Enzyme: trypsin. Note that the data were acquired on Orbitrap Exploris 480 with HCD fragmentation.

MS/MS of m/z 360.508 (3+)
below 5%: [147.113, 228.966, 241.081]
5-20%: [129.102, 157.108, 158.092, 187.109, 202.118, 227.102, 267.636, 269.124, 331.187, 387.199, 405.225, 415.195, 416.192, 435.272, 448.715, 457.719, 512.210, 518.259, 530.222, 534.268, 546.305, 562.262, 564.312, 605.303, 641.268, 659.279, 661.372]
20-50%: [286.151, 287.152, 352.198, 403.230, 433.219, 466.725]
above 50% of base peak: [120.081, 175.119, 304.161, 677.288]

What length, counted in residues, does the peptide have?
8 residues long.

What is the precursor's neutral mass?
The expression (m/z − 1.00728) × 3 evaluates to 1078.502 Da.

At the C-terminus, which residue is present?
Arginine, symbol R.

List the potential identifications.
FREEDVER
Confidence: 0.99
Competing matches: none close

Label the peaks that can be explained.
175.12: y1
304.16: y2
403.23: y3
202.12: y3^2+
518.26: y4
466.73: y7^2+
433.22: b3
562.26: b4
677.29: b5
157.11: y1-H2O
158.09: y1-NH3
286.15: y2-H2O
457.72: y7-H2O^2+
287.15: b2-NH3
416.19: b3-NH3
659.28: b5-H2O
405.23: a3
534.27: a4
415.20: internal REE
530.22: internal REED
120.08: F immonium

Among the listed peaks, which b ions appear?
b3, b4 and b5.

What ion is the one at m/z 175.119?
What appears at m/z 175.119 is y1, namely the last residue (R), charge 1+.